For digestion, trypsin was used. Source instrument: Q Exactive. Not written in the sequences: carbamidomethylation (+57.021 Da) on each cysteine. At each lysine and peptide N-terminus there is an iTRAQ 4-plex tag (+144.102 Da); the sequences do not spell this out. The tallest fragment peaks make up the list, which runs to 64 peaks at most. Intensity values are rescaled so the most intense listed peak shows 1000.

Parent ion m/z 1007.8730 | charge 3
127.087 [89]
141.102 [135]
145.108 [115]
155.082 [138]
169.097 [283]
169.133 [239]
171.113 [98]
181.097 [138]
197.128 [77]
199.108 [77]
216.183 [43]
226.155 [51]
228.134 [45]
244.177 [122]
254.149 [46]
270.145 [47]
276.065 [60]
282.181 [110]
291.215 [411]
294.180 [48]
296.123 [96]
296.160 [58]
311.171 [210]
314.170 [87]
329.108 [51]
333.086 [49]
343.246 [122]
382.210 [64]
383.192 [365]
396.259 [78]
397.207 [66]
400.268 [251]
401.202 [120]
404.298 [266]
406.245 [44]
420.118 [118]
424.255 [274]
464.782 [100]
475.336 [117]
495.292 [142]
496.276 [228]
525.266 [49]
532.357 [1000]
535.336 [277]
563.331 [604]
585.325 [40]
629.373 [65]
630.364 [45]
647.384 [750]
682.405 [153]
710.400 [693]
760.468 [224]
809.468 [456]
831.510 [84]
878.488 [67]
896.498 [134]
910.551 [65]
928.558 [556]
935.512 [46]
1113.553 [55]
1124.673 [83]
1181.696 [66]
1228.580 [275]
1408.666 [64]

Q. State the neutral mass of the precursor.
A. 3020.597 Da, where the mass equals 3 times (m/z − 1.00728).

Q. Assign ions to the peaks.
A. 291.215 -> y1 +K | 404.298 -> y2 +L | 475.336 -> y3 +A | 532.357 -> y4 +G | 647.384 -> y5 +N(+0.98) | 760.468 -> y6 +I | 831.510 -> y7 +A | 928.558 -> y8 +P | 464.782 -> y8++ | 1124.673 -> y10 +PV | 1181.696 -> y11 +G | 244.177 -> b1 +V | 343.246 -> b2 +V | 400.268 -> b3 +G | 563.331 -> b4 +Y | 710.400 -> b5 +F | 809.468 -> b6 +V | 896.498 -> b7 +S | 1113.553 -> b9 +GC | 1228.580 -> b10 +D | 630.364 -> y5-NH3 | 878.488 -> b7-H2O | 935.512 -> b8-H2O | 1408.666 -> b12-H2O | 216.183 -> a1 | 535.336 -> a4 | 682.405 -> a5 | 127.087 -> internal GP-CO | 141.102 -> internal PA-CO | 155.082 -> internal GP | 169.097 -> internal PA | 169.133 -> internal PV-CO | 171.113 -> internal GI | 181.097 -> internal PT-H2O | 197.128 -> internal PV | 199.108 -> internal PT | 228.134 -> internal GIG | 254.149 -> internal GPV | 276.065 -> internal CD | 282.181 -> internal PAI | 294.180 -> internal PVP | 333.086 -> internal GCD | 397.207 -> internal PAIN(+0.98) | 420.118 -> internal SGCD | 525.266 -> internal PAIN(+0.98)GA | 145.108 -> intact tag

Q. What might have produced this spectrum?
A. VVGYFVSGCDPTIMGIGPVPAIN(+0.98)GALK
How sure: 0.99
Runners-up: none close